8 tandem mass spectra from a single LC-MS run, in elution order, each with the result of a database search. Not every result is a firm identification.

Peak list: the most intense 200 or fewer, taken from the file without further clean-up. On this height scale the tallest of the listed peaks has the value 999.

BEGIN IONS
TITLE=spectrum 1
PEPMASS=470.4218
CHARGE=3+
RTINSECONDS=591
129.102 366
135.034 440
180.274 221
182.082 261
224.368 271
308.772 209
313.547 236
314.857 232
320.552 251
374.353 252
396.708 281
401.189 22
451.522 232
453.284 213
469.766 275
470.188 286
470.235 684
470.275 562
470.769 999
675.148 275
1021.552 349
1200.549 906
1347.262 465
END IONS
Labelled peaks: nothing assigned
What it could be: not identified
Neutral mass: 1408.244 Da

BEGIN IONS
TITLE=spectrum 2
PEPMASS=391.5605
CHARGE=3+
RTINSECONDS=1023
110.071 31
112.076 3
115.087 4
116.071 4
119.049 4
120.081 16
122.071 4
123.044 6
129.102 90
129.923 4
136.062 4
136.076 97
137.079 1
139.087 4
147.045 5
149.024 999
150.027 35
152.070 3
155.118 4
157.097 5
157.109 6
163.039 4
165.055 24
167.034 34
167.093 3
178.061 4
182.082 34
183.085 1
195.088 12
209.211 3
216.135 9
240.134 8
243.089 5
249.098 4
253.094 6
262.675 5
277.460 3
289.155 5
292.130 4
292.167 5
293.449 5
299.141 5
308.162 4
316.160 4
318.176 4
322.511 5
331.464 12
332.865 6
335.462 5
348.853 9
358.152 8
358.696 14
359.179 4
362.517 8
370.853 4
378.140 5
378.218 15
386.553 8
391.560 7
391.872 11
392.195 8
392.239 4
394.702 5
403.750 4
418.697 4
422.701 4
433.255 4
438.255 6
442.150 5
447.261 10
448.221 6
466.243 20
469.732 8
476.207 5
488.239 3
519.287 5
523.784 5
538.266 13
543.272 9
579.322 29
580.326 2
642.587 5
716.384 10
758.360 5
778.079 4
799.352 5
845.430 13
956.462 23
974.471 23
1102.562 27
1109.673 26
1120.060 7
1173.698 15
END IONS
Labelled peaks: nothing assigned
What it could be: no peptide assigned
Neutral mass: 1171.660 Da

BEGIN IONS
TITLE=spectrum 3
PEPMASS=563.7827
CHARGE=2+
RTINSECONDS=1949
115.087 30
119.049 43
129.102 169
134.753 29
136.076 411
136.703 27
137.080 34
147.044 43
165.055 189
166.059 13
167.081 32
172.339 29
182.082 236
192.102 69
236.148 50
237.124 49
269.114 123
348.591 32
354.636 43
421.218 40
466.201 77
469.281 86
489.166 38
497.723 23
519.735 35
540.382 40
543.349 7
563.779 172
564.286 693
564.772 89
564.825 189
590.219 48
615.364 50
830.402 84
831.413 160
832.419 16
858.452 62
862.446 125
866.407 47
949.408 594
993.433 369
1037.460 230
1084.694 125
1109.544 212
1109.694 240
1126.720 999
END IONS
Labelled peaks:
y1 +Y 182.082
y2 +S 269.114
b5 615.364
b7 +EN 858.452
b7-NH3 2+ 421.218
prec 2+ 563.779
immonium Y 136.076
immonium Y M+1 137.080
What it could be: {"KKNMIENSY": "75%"}
Neutral mass: 1125.551 Da

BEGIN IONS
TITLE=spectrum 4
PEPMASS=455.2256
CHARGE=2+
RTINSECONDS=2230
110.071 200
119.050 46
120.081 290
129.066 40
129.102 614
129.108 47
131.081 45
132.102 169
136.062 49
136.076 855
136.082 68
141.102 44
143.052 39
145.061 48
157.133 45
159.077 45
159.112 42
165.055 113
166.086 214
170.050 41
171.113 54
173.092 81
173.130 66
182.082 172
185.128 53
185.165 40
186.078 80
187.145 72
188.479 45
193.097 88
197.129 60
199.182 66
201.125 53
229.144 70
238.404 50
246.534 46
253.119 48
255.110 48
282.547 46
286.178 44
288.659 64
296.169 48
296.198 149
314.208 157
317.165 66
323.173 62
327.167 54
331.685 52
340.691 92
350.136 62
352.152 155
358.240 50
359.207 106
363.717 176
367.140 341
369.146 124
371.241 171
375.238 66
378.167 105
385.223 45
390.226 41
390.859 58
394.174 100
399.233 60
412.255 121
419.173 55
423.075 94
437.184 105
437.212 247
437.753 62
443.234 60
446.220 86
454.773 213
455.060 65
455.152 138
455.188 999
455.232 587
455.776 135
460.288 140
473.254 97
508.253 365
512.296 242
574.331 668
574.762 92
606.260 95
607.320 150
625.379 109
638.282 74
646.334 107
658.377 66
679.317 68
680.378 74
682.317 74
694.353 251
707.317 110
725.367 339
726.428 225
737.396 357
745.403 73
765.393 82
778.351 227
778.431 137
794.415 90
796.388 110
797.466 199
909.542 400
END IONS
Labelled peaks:
y1 +L 132.102
y4 +RTA 460.288
y5 +N 574.331
y6 +Y 737.396
y7 +G 794.415
b5 606.260
b6 +T 707.317
b7 +A 778.351
y2-H2O 185.128
y3-H2O 286.178
a2 145.061
a6 679.317
prec-H2O 2+ 446.220
int(NRTA) 443.234
immonium Y 136.076
What it could be: {"DGYNRTAL": "99%"}
Calculated monoisotopic mass: 908.4352 Da
Precursor error: +1.6 ppm
Neutral mass: 908.437 Da

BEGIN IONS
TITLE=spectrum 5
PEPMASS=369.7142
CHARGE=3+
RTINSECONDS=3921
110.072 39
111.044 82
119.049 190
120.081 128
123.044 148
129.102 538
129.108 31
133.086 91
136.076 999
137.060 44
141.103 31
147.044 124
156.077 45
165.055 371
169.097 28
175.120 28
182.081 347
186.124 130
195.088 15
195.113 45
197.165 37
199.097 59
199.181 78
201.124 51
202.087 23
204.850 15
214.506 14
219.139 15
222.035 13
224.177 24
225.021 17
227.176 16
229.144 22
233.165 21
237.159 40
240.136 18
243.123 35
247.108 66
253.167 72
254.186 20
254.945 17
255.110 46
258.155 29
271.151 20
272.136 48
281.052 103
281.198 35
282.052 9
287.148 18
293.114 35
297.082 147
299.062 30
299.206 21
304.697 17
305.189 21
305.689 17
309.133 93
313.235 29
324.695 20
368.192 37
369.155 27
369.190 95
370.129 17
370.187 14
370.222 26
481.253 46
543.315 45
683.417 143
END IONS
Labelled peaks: nothing assigned
What it could be: unidentified
Neutral mass: 1106.121 Da

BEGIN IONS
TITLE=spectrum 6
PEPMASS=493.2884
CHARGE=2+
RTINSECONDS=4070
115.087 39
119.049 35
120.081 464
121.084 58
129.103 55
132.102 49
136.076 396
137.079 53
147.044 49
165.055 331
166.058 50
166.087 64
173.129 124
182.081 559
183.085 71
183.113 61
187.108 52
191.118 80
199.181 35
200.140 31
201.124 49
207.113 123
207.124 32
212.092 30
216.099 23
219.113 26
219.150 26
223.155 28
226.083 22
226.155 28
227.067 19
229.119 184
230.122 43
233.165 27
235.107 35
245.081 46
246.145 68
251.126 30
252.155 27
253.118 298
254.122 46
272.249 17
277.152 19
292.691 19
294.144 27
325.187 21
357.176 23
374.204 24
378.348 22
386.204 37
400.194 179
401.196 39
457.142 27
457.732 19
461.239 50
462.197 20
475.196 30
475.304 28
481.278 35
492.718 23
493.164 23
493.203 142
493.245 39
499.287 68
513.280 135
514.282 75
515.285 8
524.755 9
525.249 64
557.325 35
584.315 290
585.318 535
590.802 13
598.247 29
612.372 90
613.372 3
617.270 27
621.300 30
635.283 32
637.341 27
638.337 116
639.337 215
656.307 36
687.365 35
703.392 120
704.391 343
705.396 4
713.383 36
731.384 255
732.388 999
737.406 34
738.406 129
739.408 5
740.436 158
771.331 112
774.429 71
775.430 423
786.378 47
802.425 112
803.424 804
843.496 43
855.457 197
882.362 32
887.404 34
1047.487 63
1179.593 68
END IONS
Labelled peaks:
y1 +L 132.102
y2 +N 246.145
y3 +Q 374.204
y7 843.496
b4 386.204
b5 +L 499.287
b6 +I 612.372
b7 +Q 740.436
y2-NH3 229.119
y3-NH3 357.176
b5-H2O 481.278
a2 115.087
y2-NH3 M+1 230.122
b6 M+1 613.372
What it could be: {"AADKLIQNL": "90%"}
Calculated monoisotopic mass: 984.5604 Da
Precursor error: +1.9 ppm
Neutral mass: 984.562 Da
Probable co-eluting peptide: RQDIAFAY [z=2] - y1 182.081, y2 253.118, b3 400.194, b4 513.280, b5 584.315, b6 731.384, b7 802.425

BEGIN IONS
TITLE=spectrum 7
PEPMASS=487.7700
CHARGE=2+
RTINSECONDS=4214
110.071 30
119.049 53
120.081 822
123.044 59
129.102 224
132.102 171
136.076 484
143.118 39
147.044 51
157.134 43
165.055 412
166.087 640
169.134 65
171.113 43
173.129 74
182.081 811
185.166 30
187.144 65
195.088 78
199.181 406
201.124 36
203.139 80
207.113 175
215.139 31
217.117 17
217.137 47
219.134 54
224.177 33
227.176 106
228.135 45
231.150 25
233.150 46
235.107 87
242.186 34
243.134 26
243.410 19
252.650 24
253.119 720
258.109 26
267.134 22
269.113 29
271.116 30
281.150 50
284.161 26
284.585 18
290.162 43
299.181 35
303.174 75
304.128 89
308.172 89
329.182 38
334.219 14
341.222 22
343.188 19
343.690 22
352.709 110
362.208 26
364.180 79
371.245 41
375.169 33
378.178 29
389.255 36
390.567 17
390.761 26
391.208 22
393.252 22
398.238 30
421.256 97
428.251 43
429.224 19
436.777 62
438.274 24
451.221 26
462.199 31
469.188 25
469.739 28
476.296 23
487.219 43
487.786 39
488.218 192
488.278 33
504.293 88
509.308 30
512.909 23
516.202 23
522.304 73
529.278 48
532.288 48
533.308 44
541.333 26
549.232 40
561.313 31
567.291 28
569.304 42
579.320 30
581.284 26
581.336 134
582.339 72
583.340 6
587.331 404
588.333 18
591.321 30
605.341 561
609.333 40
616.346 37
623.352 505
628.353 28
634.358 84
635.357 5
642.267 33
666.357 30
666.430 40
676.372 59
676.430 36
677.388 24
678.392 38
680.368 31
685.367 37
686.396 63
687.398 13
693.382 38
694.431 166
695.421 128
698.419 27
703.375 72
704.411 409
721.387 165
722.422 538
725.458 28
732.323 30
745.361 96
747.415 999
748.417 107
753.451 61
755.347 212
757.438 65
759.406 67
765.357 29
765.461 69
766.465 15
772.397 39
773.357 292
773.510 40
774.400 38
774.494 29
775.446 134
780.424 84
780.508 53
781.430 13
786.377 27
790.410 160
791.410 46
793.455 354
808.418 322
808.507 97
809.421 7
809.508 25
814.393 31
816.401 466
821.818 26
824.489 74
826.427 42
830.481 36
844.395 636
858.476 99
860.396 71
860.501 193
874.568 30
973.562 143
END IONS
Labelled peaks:
y1 +Y 182.081
y2 +A 253.119
b2 +HG 195.088
b3 +L 308.172
b4 +L 421.256
b5 +T 522.304
b6 +T 623.352
b7 +V 722.422
b8 +A 793.455
y2-H2O 235.107
b3-H2O 290.162
b5-H2O 504.293
b5-H2O 2+ 252.650
b6-H2O 605.341
b6-H2O 2+ 303.174
b7-H2O 704.411
b7-H2O 2+ 352.709
b8-H2O 775.446
a8 765.461
immonium H 110.071
immonium Y 136.076
a8 M+1 766.465
What it could be: {"HGLLTTVAY": "98%"}
Calculated monoisotopic mass: 973.5233 Da
Precursor error: +2.2 ppm
Neutral mass: 973.525 Da
Probable co-eluting peptide: KLFGSTSSF [z=2] - y1 166.087, b2 242.186, b3 389.255, b5 533.308, b6 634.358, b7 721.387, y7 732.323, b8 808.418

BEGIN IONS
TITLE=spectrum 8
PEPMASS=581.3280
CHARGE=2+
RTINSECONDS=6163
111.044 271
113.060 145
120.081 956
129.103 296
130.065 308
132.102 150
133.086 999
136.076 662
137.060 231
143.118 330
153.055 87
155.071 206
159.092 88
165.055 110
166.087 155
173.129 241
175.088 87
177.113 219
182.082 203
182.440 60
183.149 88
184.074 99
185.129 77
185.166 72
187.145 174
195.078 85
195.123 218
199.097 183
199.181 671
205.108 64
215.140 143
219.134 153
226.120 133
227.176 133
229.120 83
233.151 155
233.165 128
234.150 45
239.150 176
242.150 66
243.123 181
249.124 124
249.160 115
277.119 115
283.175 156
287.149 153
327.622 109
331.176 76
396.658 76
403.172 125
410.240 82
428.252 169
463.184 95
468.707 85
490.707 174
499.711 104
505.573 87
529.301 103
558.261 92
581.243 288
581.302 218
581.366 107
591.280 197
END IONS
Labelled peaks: nothing assigned
What it could be: no confident match
Neutral mass: 1160.641 Da

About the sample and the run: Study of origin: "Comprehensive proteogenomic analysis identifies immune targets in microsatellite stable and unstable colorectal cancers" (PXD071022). Species of origin: Homo sapiens. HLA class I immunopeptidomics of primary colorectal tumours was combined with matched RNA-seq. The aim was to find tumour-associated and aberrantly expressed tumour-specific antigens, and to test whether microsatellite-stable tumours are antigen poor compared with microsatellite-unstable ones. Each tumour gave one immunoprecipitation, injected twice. The sample: material: primary tumor tissue (colon); clinical group: colorectal adenocarcinoma; extract: HLA class I peptides (W6/32 immunoprecipitation). Note that the peptides were measured with no protease digestion. MS used: Orbitrap Ascend.